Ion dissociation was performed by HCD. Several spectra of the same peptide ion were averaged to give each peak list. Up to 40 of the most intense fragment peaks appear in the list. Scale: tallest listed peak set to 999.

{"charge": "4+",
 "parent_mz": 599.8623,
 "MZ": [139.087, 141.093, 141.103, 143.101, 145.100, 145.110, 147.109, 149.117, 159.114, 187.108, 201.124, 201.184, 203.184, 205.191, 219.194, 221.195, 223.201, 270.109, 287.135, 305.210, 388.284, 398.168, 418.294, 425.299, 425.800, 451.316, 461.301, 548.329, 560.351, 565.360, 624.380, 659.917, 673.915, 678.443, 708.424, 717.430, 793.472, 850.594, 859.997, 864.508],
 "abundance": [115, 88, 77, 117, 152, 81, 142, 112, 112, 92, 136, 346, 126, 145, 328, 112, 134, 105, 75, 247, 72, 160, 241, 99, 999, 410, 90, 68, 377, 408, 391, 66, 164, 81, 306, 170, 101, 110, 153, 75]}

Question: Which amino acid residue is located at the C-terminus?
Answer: K, that is, lysine.

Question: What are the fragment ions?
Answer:
* 159.114 = VS-CO internal
* 187.108 = VS internal
* 270.109 = PGD internal
* 305.210 = cleaved tag
* 398.168 = PGDQ internal
* 418.294 = b1
* 425.800 = b2^2
* 451.316 = y1
* 548.329 = y2-NH3
* 560.351 = b5^2
* 565.360 = y2
* 624.380 = b6^2
* 673.915 = b7^2
* 678.443 = y3
* 708.424 = b8-H2O^2
* 717.430 = b8^2
* 793.472 = y4
* 850.594 = b2
* 859.997 = b11^2
* 864.508 = y5

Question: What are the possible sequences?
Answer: [iTRAQ8plex]-LK[iTRAQ8plex]PGDQVSVADLNK[iTRAQ8plex]
Match confidence: very strong, 99%

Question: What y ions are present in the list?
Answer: y1, y2, y3, y4 and y5.

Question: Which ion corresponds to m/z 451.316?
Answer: m/z 451.316 = y1; the last residue (K), charge 1+.

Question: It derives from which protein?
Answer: D-alanyl-D-alanine carboxypeptidase DacC (dacC, P08506), residues 113 to 126.